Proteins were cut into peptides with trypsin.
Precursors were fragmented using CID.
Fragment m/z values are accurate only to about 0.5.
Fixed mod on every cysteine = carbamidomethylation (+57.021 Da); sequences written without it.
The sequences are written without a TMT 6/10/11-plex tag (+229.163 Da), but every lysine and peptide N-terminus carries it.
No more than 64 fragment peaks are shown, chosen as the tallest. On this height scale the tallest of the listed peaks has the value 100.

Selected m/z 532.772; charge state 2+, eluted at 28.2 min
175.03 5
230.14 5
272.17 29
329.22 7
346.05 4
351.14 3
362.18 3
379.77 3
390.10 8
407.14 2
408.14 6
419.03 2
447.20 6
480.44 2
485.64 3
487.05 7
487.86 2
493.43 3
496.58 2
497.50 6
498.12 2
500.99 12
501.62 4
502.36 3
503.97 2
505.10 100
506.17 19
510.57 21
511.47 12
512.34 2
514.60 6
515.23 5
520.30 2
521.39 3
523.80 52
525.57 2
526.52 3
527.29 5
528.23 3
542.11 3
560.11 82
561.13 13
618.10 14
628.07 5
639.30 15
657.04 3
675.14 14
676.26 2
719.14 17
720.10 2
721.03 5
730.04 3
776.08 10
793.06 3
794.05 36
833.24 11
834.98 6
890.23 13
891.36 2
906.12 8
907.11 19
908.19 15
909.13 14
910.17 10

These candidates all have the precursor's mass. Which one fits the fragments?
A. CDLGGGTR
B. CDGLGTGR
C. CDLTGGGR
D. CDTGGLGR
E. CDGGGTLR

C, which is CDLTGGGR. Count the b and y ions that match: 8 for A, 7 for B, 12 for C, 9 for D and 7 for E.

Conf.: 99%
What each peak is: 505.10 [b2] | 560.11 [y6] | 523.80 [parent-18^2] | 506.17 [b2 iso1] | 719.14 [b4] | 675.14 [y7] | 618.10 [b3] | 890.23 [b7] | 561.13 [y6 iso1] | 833.24 [b6] | 776.08 [b5] | 390.10 [b1] | 487.05 [b2-18] | 175.03 [y1] | 346.05 [y4] | 542.11 [y6-18] | 720.10 [b4 iso1] | 676.26 [y7 iso1] | 487.86 [b2-18 iso1] | 891.36 [b7 iso1]